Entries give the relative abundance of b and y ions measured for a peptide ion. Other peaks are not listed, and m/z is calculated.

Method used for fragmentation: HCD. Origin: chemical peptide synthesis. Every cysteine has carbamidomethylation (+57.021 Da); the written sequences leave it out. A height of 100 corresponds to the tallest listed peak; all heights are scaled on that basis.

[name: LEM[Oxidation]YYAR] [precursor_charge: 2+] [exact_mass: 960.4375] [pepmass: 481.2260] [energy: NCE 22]
[175.1190, 4] (y1)
[243.1339, 52] (b2)
[246.1561, 10] (y2)
[360.1627, 25] (y5++)
[390.1693, 13] (b3)
[409.2194, 16] (y3)
[424.6840, 16] (y6++)
[553.2327, 2] (b4)
[572.2827, 35] (y4)
[716.2960, 2] (b5)
[719.3181, 100] (y5)
[787.3331, 1] (b6)
[848.3607, 29] (y6)

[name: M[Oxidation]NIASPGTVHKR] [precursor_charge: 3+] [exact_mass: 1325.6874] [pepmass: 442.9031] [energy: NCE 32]
[175.1190, 15] (y1)
[220.6400, 9] (y3++)
[262.0856, 25] (b2)
[270.1743, 2] (y4++)
[303.2139, 9] (y2)
[320.6981, 4] (y5++)
[349.2088, 7] (y6++)
[375.1697, 11] (b3)
[397.7352, 100] (y7++)
[440.2728, 25] (y3)
[441.2512, 35] (y8++)
[476.7698, 14] (y9++)
[533.3118, 3] (y10++)
[539.3412, 11] (y4)
[640.3889, 9] (y5)
[697.4104, 23] (y6)
[794.4631, 25] (y7)
[881.4952, 8] (y8)
[952.5323, 6] (y9)

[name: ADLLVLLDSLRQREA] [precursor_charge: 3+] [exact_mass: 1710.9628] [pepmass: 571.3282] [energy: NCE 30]
[187.0713, 6] (b2)
[300.1554, 22] (b3)
[413.2395, 6] (b4)
[430.2408, 10] (y7++)
[487.7543, 4] (y8++)
[512.3079, 2] (b5)
[544.2964, 14] (y9++)
[600.8384, 54] (y10++)
[650.3726, 100] (y11++)
[706.9146, 56] (y12++)
[763.4567, 19] (y13++)
[820.9702, 6] (y14++)

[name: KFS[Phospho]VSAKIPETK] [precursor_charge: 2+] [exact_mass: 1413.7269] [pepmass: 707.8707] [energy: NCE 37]
[147.1128, 26] (y1)
[248.1605, 55] (y2)
[276.1707, 29] (b2)
[377.2031, 3] (y3)
[443.1690, 2] (b3)
[474.2558, 100] (y4)
[587.3399, 15] (y5)
[786.4720, 7] (y7)
[828.4016, 4] (b7)
[873.5040, 15] (y8)
[972.5724, 9] (y9)

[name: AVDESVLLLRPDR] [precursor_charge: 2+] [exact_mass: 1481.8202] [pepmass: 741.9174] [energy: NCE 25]
[171.1128, 5] (b2)
[175.1190, 58] (y1)
[286.1397, 6] (b3)
[387.1987, 18] (y3)
[415.1823, 4] (b4)
[491.3138, 2] (y8++)
[502.2144, 4] (b5)
[534.8298, 30] (y9++)
[543.2997, 5] (y4)
[599.3511, 100] (y10++)
[601.2828, 6] (b6)
[656.3839, 5] (y5)
[656.8646, 12] (y11++)
[706.3988, 3] (y12++)
[714.3668, 6] (b7)
[769.4679, 4] (y6)
[827.4509, 3] (b8)
[882.5519, 4] (y7)
[940.5350, 4] (b9)
[1096.6361, 13] (b10)
[1308.7158, 43] (b12)

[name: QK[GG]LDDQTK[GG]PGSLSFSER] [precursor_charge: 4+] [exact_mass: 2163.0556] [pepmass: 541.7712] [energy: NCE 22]
[175.1190, 2] (y1)
[269.6346, 17] (y4++)
[304.1616, 6] (y2)
[313.1506, 24] (y5++)
[357.6745, 2] (b5++)
[369.6927, 3] (y6++)
[371.2037, 3] (b2)
[391.1936, 57] (y3)
[421.7038, 7] (b6++)
[472.2276, 6] (b7++)
[490.2458, 40] (y9++)
[513.9302, 3] (b12+++)
[538.2620, 64] (y4)
[542.9409, 6] (b13+++)
[593.2966, 12] (b8++)
[599.3148, 3] (b4)
[611.3148, 17] (y10++)
[625.2940, 100] (y5)
[661.8386, 19] (y11++)
[713.8497, 22] (b11++)
[714.3417, 19] (b5)
[738.3781, 5] (y6)
[770.3917, 21] (b12++)
[813.9077, 11] (b13++)
[842.4003, 5] (b6)
[882.4316, 3] (y8)
[943.4479, 7] (b7)
[979.4843, 10] (y9)

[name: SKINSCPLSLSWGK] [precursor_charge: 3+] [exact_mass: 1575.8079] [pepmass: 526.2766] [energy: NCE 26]
[147.1128, 3] (y1)
[204.1343, 7] (y2)
[216.1343, 6] (b2)
[265.6503, 4] (b5++)
[329.2183, 2] (b3)
[339.1845, 3] (y6++)
[345.6656, 9] (b6++)
[390.2136, 9] (y3)
[394.1920, 10] (b7++)
[443.2613, 4] (b4)
[444.2529, 29] (y8++)
[477.2456, 26] (y4)
[494.2500, 7] (b9++)
[524.2682, 3] (y9++)
[530.2933, 6] (b5)
[590.3297, 25] (y5)
[677.3617, 100] (y6)
[690.3239, 52] (b6)
[787.3767, 3] (b7)
[790.4457, 13] (y7)
[887.4985, 37] (y8)
[900.4608, 6] (b8)
[987.4928, 3] (b9)

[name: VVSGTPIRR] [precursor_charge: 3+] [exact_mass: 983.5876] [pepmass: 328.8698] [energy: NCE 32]
[175.1190, 67] (y1)
[199.1441, 8] (b2)
[271.1821, 37] (y4++)
[321.7059, 7] (y5++)
[331.2201, 2] (y2)
[350.2166, 14] (y6++)
[393.7327, 100] (y7++)
[443.2669, 28] (y8++)
[444.3041, 2] (y3)
[541.3569, 19] (y4)
[699.4260, 3] (y6)
[786.4581, 3] (y7)